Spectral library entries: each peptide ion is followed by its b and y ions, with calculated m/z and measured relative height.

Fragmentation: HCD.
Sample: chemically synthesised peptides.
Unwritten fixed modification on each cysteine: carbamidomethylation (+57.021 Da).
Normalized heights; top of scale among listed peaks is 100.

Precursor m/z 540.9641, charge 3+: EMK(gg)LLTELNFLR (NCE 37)
549.314: 100 [y4]; 662.398: 90 [y5]; 892.489: 54 [y7]; 791.441: 52 [y6]; 175.119: 45 [y1]; 435.271: 33 [y3]; 288.203: 20 [y2]; 1005.573: 12 [y8]
503.228: 9 [b3]; 616.312: 9 [b4]; 830.444: 9 [b6]; 729.396: 7 [b5]

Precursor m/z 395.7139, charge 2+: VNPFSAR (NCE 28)
577.309: 100 [y5]; 289.158: 63 [y5^2+]; 214.119: 18 [b2]; 480.257: 17 [y4]; 333.188: 14 [y3]; 691.352: 5 [y6]; 175.119: 3 [y1]; 346.180: 3 [y6^2+]
246.156: 2 [y2]

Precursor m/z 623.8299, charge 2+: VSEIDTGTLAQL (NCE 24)
260.160: 100 [y2]; 132.102: 52 [y1]; 916.462: 52 [b9]; 316.150: 46 [b3]; 803.378: 43 [b8]; 331.198: 42 [y3]; 987.499: 39 [b10]; 544.261: 30 [b5]
429.234: 28 [b4]; 1115.558: 25 [b11]; 602.351: 23 [y6]; 187.108: 21 [b2]; 645.309: 18 [b6]; 703.398: 17 [y7]; 818.425: 16 [y8]; 444.282: 12 [y4]
931.509: 7 [y9]; 545.329: 4 [y5]; 702.330: 4 [b7]

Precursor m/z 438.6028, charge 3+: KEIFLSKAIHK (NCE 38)
284.172: 100 [y2]; 468.293: 53 [y4]; 683.420: 44 [y6]; 147.113: 40 [y1]; 518.297: 33 [b4]; 371.229: 28 [b3]; 258.145: 23 [b2]; 397.256: 23 [y3]
596.388: 19 [y5]; 796.504: 16 [y7]; 943.572: 14 [y8]; 398.756: 7 [y7^2+]; 631.381: 7 [b5]; 342.214: 5 [y6^2+]; 472.290: 5 [y8^2+]; 584.348: 2 [b10^2+]
718.413: 2 [b6]

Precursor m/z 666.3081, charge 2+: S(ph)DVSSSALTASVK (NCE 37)
950.515: 100 [y10]; 147.113: 53 [y1]; 863.483: 43 [y9]; 505.298: 34 [y5]; 333.213: 29 [y3]; 404.250: 26 [y4]; 776.451: 26 [y8]; 689.419: 22 [y7]
382.101: 18 [b3]; 618.382: 17 [y6]; 246.181: 14 [y2]; 283.033: 9 [b2]

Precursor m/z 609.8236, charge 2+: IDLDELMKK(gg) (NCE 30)
229.118: 100 [b2]; 877.445: 90 [y6]; 990.529: 65 [y7]; 1105.556: 64 [y8]; 520.291: 56 [y3]; 389.251: 52 [y2]; 762.418: 52 [y5]; 633.375: 46 [y4]
261.156: 38 [y1]; 553.282: 23 [y8^2+]; 586.272: 18 [b5]; 495.768: 16 [y7^2+]; 342.202: 13 [b3]; 457.229: 10 [b4]; 439.226: 7 [y6^2+]; 699.356: 7 [b6]

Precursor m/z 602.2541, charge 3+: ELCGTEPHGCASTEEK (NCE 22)
701.799: 100 [y13^2+]; 781.814: 59 [y14^2+]; 558.243: 26 [y10^2+]; 622.764: 17 [y11^2+]; 673.288: 14 [y12^2+]; 243.134: 7 [b2]; 509.717: 4 [y9^2+]; 403.165: 3 [b3]
881.367: 2 [y8]; 276.155: 1 [y2]; 690.276: 1 [b6]